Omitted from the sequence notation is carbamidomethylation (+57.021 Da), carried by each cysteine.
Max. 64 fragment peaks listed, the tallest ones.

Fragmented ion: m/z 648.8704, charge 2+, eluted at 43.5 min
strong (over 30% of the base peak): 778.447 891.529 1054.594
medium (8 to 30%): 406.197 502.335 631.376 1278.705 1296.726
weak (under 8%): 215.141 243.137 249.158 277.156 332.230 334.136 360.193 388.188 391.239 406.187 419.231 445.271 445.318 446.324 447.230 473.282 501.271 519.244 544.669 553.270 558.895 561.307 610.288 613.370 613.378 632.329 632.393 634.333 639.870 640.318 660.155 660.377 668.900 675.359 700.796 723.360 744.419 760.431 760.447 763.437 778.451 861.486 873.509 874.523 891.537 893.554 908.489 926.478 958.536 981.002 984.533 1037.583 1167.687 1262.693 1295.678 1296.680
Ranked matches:
* ELYIFEGLGKK (confidence 0.99)
Molecular formula: C62H97N13O17
Share of listed intensity explained: 75%
Cleavages seen: 8 of 10
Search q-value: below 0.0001
Source protein: Large ribosomal subunit assembly factor BipA (typA, A0A3M7TIZ1)
Residues: 250-260
Organism: Chryseobacterium nematophagum
Neutral mass: 1295.726 Da
Order not shown by the fragments: G9-K11
Peaks accounted for: 215.14 (a2), 243.14 (b2), 249.16 (int(LY-CO)), 277.16 (int(LY)), 332.23 (y3), 388.19 (b3-H2O), 406.20 (b3), 445.32 (y4), 501.27 (b4-H2O), 502.34 (y5), 553.27 (int(YIFE)), 613.37 (y6-H2O), 631.38 (y6), 760.43 (y7-H2O), 778.45 (y7), 891.53 (y8), 1054.59 (y9), 1167.69 (y10), 1296.73 (precursor)

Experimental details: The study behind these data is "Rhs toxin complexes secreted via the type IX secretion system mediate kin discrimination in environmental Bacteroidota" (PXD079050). Sampled organism(s): Chryseobacterium nematophagum. Sample conditions: material: culture supernatant (secreted proteins); time: overnight culture; extract: TCA precipitation. The proteins had been digested by trypsin. Spectrometer: timsTOF HT.